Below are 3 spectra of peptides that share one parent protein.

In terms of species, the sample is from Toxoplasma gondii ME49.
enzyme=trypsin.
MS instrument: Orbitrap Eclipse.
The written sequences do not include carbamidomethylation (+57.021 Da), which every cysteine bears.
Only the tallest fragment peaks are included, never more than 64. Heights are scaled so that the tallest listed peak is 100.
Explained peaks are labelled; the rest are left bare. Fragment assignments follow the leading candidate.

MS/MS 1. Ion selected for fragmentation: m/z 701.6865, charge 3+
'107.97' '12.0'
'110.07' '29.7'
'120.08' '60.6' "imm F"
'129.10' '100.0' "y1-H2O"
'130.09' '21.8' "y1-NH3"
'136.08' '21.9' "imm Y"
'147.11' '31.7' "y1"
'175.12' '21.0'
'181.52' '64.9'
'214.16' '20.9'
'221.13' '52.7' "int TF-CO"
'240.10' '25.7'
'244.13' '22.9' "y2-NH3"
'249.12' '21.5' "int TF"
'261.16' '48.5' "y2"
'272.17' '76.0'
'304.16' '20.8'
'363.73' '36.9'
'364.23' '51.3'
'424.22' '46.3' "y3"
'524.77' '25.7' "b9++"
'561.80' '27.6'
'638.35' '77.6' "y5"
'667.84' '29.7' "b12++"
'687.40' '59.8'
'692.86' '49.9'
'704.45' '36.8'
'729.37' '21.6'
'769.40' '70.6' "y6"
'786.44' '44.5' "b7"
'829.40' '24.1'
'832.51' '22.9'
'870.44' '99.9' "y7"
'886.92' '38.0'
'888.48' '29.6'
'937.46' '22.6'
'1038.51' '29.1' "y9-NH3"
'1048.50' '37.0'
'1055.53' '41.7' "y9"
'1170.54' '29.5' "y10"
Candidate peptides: {"VKKDDVTFDGQTMTLYNK": "confident, 99%"}
Probable co-eluting peptide: LLQHLVQQQQSNPAASITK/3 at m/z 702.06, with 687.40: y7; 704.45: b6; 832.51: b7; 888.48: y9

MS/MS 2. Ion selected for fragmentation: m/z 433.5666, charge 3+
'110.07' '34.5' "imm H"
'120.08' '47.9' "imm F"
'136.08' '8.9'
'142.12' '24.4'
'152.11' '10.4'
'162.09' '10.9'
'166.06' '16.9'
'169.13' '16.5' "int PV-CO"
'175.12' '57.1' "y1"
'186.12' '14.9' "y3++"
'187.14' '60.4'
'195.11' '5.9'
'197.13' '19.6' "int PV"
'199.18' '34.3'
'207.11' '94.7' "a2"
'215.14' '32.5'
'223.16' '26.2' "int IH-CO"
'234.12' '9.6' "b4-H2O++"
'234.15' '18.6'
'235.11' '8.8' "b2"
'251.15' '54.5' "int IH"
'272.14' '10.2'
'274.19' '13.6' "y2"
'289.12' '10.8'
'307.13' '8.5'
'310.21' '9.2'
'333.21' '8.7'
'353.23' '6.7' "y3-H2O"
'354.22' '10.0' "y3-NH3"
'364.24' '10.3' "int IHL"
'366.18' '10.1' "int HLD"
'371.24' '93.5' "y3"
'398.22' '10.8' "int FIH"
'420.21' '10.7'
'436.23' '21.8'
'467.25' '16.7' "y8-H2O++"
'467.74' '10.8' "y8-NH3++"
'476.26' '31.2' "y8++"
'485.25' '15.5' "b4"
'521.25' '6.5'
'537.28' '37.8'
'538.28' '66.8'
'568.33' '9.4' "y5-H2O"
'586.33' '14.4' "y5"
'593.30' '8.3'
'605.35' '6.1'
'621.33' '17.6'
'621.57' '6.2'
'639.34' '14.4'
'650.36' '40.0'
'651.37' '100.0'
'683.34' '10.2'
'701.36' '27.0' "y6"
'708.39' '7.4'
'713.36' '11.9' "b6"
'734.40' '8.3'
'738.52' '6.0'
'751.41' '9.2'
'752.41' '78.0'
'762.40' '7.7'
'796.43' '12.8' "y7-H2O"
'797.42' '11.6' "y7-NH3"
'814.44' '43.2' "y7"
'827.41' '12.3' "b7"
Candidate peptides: {"SFIHLDNTPVR": "confident, 99%"}

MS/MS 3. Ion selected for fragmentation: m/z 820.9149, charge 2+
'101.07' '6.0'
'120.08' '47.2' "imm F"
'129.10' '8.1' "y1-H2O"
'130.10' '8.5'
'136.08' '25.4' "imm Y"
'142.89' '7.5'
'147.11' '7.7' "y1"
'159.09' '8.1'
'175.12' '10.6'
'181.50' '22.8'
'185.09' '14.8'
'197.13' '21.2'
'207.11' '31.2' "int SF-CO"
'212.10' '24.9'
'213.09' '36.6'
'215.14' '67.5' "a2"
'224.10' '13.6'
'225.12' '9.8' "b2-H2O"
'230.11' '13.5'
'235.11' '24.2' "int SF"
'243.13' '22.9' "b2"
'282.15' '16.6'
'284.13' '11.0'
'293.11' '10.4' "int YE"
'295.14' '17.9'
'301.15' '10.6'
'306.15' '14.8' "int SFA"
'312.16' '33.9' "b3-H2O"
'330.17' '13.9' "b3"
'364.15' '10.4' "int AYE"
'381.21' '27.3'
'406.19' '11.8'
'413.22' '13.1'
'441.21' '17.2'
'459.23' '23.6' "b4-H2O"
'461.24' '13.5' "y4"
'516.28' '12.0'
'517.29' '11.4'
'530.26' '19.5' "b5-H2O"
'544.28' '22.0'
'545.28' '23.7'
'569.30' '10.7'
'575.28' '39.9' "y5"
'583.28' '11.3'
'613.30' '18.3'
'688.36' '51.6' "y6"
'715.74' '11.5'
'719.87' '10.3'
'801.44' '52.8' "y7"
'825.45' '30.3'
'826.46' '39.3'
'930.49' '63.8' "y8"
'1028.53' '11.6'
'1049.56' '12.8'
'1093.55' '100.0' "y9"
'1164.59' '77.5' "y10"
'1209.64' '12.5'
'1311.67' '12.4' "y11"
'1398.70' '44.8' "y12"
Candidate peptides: {"EISFAYEILNNAEK": "confident, 99%"}

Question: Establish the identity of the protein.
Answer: DnaJ protein, putative (TGME49_258390, A0A125YTQ1).

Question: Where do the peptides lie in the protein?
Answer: EISFAYEILNNAEK (93-106), SFIHLDNTPVR (318-328), VKKDDVTFDGQTMTLYNK (329-346).

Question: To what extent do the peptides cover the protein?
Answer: 43 of 397 residues (11%).